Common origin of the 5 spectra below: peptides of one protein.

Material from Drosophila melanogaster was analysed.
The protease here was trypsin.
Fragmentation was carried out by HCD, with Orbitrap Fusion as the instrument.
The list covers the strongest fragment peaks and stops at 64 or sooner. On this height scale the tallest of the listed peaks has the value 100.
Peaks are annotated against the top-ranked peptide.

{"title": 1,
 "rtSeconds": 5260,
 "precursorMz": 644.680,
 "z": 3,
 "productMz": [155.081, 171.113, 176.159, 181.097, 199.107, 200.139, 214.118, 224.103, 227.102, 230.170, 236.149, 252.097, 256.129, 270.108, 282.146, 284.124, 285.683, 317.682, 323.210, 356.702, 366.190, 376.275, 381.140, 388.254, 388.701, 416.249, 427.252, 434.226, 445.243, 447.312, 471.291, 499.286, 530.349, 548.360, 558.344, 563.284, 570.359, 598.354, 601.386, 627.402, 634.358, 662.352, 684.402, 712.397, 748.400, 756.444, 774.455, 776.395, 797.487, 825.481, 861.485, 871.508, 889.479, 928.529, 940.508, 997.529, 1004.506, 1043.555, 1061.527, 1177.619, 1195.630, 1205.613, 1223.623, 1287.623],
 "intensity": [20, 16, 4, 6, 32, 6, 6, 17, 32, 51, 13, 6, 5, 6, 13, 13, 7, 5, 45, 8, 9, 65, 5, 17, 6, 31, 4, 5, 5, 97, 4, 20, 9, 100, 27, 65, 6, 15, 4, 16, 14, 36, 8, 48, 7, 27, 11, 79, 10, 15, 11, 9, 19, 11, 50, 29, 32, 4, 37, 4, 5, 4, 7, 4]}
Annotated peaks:
376.275 y1
447.312 y2
548.360 y3
323.210 y4++
774.455 y5
871.508 y6
928.529 y7
1043.555 y8
416.249 b1
563.284 b2
662.352 b3
776.395 b4
889.479 b5
1004.506 b6
1061.527 b7
1287.623 b9
530.349 y3-H2O
627.402 y4-H2O
756.444 y5-H2O
427.252 y6-H2O++
499.286 b2-CH4SO
598.354 b3-CH4SO
712.397 b4-CH4SO
825.481 b5-CH4SO
940.508 b6-CH4SO
997.529 b7-CH4SO
1223.623 b9-CH4SO
388.254 a1
634.358 a3
748.400 a4
861.485 a5
155.081 int(GP)
171.113 int(PT-CO)
181.097 int(PT-H2O)
199.107 int(PT)
214.118 int(VN)
227.102 int(PE)
270.108 int(DGP)
284.124 int(GPE)
230.170 whole tag
Sequence: [TMT6plex]-WM[Oxidation]VNIDGPEPTAK[TMT6plex] (almost certain, 99%)

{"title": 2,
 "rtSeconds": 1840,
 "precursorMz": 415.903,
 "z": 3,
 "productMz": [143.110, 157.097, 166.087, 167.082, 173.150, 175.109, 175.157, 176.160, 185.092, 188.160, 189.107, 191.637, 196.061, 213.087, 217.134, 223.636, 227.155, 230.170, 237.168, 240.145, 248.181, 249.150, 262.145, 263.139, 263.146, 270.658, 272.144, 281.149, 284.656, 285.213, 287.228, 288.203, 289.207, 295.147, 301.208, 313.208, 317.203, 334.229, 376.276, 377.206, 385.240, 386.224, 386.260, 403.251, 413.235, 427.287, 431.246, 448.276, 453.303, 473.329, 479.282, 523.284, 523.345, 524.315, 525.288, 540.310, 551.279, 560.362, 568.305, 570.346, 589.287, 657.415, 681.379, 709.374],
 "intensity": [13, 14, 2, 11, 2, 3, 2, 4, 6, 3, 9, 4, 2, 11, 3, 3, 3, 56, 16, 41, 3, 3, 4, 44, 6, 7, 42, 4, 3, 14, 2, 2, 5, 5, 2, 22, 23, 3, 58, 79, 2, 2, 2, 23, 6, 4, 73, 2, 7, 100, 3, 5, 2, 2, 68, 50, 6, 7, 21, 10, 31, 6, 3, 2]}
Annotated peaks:
376.276 y1
473.329 y2
237.168 y2++
560.362 y3
657.415 y4
377.206 b1
589.287 b3
525.288 b3-CH4SO
709.374 b5-CH4SO
230.170 whole tag
Sequence: [TMT6plex]-M[Oxidation]PDPSPK[TMT6plex] (almost certain, 99%)

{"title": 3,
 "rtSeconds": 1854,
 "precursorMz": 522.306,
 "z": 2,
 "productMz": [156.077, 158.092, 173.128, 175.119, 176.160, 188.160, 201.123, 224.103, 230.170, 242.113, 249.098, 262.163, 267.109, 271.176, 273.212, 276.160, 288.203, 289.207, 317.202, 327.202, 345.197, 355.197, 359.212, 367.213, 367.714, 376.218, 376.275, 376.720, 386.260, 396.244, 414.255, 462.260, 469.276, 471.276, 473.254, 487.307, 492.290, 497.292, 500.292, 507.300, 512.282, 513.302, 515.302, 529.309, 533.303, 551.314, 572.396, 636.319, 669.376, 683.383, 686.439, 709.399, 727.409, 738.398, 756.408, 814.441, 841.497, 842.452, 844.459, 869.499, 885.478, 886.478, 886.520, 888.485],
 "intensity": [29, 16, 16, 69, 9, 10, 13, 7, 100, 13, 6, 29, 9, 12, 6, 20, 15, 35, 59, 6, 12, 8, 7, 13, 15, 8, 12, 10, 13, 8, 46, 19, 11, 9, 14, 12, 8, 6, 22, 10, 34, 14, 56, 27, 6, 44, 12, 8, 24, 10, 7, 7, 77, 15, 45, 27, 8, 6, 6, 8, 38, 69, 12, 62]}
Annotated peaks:
175.119 y1
288.203 y2
529.309 y5
727.409 y7
317.202 b1
414.255 b2
515.302 b3
669.376 b5
756.408 b6
869.499 b7
158.092 y1-NH3
271.176 y2-NH3
512.282 y5-NH3
709.399 y7-H2O
396.244 b2-H2O
497.292 b3-H2O
738.398 b6-H2O
289.207 a1
386.260 a2
487.307 a3
841.497 a7
513.302 precursor-H2O++
173.128 int(SL-CO)
201.123 int(SL)
224.103 int(PGS-H2O)
242.113 int(PGS)
355.197 int(PGSL)
230.170 whole tag
Sequence: [TMT6plex]-SPTPGSLR (almost certain, 99%)

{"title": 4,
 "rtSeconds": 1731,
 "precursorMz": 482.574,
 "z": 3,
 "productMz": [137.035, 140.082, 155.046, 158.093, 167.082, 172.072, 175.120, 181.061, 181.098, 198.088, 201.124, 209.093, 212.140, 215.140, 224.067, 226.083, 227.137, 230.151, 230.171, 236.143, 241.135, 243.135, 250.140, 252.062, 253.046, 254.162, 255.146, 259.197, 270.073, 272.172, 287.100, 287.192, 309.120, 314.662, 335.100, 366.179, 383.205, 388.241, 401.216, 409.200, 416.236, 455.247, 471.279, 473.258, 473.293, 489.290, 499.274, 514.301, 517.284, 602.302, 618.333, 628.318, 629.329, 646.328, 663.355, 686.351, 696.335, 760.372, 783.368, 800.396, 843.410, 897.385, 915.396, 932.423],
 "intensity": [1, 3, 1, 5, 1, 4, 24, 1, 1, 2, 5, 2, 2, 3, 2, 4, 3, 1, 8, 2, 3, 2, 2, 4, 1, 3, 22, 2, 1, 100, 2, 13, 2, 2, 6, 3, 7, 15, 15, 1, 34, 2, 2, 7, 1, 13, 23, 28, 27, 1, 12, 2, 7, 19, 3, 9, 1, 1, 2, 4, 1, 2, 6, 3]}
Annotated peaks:
175.120 y1
272.172 y2
401.216 y3
514.301 y4
629.329 y5
686.351 y6
800.396 y7
287.192 b1
416.236 b2
517.284 b3
646.328 b4
760.372 b5
932.423 b7
158.093 y1-NH3
254.162 y2-H2O
255.146 y2-NH3
383.205 y3-H2O
783.368 y7-NH3
499.274 b3-H2O
628.318 b4-H2O
915.396 b7-NH3
259.197 a1
388.241 a2
489.290 a3
618.333 a4
172.072 int(NG)
215.140 int(IE-CO)
243.135 int(IE)
287.100 int(NGD)
230.171 whole tag
Sequence: [TMT6plex]-GETENGDIEPR (almost certain, 99%)

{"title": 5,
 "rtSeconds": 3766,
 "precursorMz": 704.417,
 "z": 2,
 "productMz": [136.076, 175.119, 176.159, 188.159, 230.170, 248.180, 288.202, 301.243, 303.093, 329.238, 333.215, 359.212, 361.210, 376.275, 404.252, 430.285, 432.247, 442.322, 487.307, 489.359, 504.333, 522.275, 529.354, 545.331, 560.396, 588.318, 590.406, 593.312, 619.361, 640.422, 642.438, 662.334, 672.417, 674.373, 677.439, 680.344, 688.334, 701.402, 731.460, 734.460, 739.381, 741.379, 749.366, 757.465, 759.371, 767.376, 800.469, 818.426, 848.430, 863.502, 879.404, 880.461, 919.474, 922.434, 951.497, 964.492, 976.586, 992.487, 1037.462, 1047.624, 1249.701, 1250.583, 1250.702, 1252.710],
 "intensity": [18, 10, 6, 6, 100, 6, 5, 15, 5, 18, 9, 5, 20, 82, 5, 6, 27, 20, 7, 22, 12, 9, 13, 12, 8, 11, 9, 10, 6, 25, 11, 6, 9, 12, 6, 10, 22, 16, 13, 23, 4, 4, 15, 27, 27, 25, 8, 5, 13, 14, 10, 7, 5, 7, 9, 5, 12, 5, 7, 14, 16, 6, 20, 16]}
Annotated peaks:
376.275 y1
489.359 y2
590.406 y3
677.439 y4
734.460 y5
863.502 y6
976.586 y7
1047.624 y8
361.210 b1
432.247 b2
545.331 b3
674.373 b4
818.426 b6
919.474 b7
333.215 a1
404.252 a2
230.170 whole tag
Sequence: [TMT6plex]-MALEGSTIK[TMT6plex] (almost certain, 99%)

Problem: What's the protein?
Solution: Stretchin-Mlck, isoform R (Strn-Mlck, A1ZA73).